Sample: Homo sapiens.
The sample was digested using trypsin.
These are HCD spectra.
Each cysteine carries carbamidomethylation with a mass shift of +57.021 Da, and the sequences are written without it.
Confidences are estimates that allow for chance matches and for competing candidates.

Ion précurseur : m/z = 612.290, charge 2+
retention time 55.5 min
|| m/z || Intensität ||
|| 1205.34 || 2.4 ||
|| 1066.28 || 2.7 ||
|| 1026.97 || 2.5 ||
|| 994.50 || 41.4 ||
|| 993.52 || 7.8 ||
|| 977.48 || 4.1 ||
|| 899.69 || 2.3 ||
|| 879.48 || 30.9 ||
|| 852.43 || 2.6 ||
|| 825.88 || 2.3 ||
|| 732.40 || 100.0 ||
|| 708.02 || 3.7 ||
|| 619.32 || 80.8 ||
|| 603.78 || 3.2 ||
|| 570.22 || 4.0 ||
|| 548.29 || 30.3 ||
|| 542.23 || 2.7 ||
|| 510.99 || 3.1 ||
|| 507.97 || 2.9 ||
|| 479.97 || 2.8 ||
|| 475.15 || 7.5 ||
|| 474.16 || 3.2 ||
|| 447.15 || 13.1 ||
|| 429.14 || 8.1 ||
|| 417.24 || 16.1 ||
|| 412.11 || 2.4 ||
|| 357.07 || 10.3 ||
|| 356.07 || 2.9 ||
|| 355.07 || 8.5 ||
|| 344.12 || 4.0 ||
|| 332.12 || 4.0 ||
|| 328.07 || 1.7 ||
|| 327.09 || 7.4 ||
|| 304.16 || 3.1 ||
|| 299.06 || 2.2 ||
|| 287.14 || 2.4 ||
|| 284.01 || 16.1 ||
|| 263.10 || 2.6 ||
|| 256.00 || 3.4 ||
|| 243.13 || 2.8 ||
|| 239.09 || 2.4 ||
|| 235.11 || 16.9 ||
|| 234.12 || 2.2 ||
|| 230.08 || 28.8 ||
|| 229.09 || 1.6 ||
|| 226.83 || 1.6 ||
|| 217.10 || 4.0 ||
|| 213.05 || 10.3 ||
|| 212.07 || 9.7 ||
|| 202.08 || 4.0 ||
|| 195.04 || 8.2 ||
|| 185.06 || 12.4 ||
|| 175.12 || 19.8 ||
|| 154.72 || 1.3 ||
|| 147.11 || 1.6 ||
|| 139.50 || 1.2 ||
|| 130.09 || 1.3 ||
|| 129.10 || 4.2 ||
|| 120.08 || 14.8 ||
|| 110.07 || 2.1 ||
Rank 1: DNN(deam)FLAMLER (0.98)
Formula: C52H82N14O18S | Bonds covered: 8 of 9 | Species: Homo sapiens | Observed mass: 1222.565 Da
Ions assigned: 175.12 -> y1 +R | 304.16 -> y2 +E | 417.24 -> y3 +L | 548.29 -> y4 +M | 619.32 -> y5 +A | 732.40 -> y6 +L | 879.48 -> y7 +F | 994.50 -> y8 +N(deam) | 230.08 -> b2 +DN | 287.14 -> y2-NH3 | 977.48 -> y8-NH3 | 212.07 -> b2-H2O | 213.05 -> b2-NH3 | 327.09 -> b3-H2O | 328.07 -> b3-NH3 | 474.16 -> b4-H2O | 475.15 -> b4-NH3 | 202.08 -> a2 | 603.78 -> parent-NH3++ | 235.11 -> N(deam)F-CO internal | 243.13 -> LE internal | 263.10 -> N(deam)F internal | 120.08 -> F immonium